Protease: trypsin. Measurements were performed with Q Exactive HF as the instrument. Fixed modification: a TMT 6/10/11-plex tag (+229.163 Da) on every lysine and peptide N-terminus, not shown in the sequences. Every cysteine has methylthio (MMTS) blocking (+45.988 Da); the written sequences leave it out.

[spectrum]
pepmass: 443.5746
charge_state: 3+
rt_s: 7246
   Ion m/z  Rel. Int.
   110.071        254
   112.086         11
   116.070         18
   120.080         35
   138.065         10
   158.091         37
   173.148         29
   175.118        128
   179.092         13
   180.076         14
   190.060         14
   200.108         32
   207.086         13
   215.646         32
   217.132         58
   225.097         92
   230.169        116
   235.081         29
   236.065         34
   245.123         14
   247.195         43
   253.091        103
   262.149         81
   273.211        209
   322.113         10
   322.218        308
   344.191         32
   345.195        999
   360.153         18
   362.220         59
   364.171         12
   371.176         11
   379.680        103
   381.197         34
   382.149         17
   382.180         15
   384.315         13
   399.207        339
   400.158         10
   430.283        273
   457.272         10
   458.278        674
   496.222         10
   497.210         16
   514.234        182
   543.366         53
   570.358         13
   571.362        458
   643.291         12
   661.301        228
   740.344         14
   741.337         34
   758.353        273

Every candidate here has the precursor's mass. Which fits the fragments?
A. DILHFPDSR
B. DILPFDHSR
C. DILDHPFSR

Option B, DILPFDHSR.

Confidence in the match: 99%
Ions assigned: imm(H) 110.071, imm(R-NH3) 112.086, imm(F) 120.080, y1-NH3 158.091, y1 175.118, y3²⁺ 200.108, HS-H2O internal 207.086, HS internal 225.097, whole tag 230.169, y2-NH3 245.123, DH internal 253.091, y2 262.149, b1 345.195, PFD internal 360.153, y6²⁺ 379.680, y3-H2O 381.197, y3-NH3 382.180, y3 399.207, FDH internal 400.158, a2 430.283, b2 458.278, y4-H2O 496.222, y4-NH3 497.210, y4 514.234, a3 543.366, b3 571.362, y5-H2O 643.291, y5 661.301, y6-H2O 740.344, y6 758.353